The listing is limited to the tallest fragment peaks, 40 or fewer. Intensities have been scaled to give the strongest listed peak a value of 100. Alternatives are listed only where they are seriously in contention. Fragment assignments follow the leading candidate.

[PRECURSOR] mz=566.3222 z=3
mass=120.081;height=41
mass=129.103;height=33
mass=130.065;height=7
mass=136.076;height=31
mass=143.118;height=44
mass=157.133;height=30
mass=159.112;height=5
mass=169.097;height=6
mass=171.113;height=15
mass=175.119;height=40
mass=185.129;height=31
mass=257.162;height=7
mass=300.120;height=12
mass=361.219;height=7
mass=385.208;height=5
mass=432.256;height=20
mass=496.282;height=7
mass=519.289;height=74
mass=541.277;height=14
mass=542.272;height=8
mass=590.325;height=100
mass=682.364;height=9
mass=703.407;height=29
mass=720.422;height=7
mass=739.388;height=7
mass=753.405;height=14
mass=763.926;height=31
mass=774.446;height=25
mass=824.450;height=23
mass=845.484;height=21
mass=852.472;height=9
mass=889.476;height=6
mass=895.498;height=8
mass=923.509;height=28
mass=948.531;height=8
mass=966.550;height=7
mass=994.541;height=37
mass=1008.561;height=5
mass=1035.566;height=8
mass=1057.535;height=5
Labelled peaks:
143.118: a2+
157.133: internal LA-CO
171.113: b2+
175.119: y1+
185.129: internal LA
257.162: y2-NH3+
361.219: y3+
432.256: y4+
519.289: y5+
590.325: y6+
682.364: internal PREWL
703.407: y7+
739.388: b6+
753.405: b15-NH3++
763.926: y14++
774.446: y8+
845.484: y9+
852.472: b7+
923.509: b8+
966.550: a9+
994.541: b9+
Assignment: AVPREWLAALASASVR
Estimated confidence: secure, 99%
Elemental formula: C76H125N23O21; Precursor mass error: +1.6 ppm; Cleavages seen: 10 of 15; Protein match: Formiminoglutamate deiminase (hutF, Q1DDK2); Location: 217-232

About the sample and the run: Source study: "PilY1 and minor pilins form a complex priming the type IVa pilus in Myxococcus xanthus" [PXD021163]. Sampled organism(s): Myxococcus xanthus DK 1622. Digestion: trypsin. The measurements were made on Q Exactive.